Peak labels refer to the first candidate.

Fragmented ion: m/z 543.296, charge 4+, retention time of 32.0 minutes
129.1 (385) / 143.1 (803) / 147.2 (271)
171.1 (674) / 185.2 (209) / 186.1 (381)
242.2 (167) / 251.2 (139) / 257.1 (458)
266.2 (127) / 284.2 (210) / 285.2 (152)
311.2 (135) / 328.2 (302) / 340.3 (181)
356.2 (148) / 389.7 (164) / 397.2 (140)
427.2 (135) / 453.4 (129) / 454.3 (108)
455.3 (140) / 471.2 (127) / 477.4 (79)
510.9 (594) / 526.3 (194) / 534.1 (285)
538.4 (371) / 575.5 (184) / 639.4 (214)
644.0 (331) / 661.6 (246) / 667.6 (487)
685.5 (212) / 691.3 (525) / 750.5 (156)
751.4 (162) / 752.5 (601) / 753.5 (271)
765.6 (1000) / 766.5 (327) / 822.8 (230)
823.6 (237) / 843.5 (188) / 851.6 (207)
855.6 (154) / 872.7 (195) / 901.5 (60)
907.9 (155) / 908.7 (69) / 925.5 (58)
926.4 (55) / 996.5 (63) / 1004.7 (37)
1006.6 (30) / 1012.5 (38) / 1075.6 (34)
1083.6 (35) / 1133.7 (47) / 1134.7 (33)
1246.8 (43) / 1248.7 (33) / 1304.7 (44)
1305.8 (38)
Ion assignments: 129.1 -> y1-H2O, 143.1 -> a2, 147.2 -> y1, 171.1 -> b2, 242.2 -> b3, 266.2 -> y2-H2O, 284.2 -> y2, 328.2 -> a4, 356.2 -> b4, 397.2 -> y3, 427.2 -> b5, 510.9 -> y13^3+, 526.3 -> y4 or b6, 538.4 -> y9^2+, 639.4 -> y5, 644.0 -> y17^3+ or y11-H2O^2+, 667.6 -> y18^3+, 691.3 -> y19^3+, 752.5 -> y6, 753.5 -> y6 isotope, 765.6 -> y13^2+, 822.8 -> y14^2+ or b16^2+, 851.6 -> y7, 872.7 -> y15^2+, 907.9 -> y16^2+, 1012.5 -> b19^2+, 1075.6 -> y9, 1304.7 -> y11, 1305.8 -> y11 isotope
Sequence: VAANAVDPKNDSHVLIELHK
Confidence: confident, 99%
Mods: none | Matched intensity: 63% | Precursor neutral mass: 2169.155 Da

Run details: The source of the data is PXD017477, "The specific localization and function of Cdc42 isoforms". Species of origin: Homo sapiens. Sample details: strain: HEK; material: cell lysate; extract: GFP-Trap immunoprecipitation, on-bead trypsin/LysC digest; time: 2 days after transfection. Protease: trypsin. Mass spectrometer Orbitrap Fusion, fragmentation HCD. Fragment masses are of low resolution, good to about 0.5 m/z.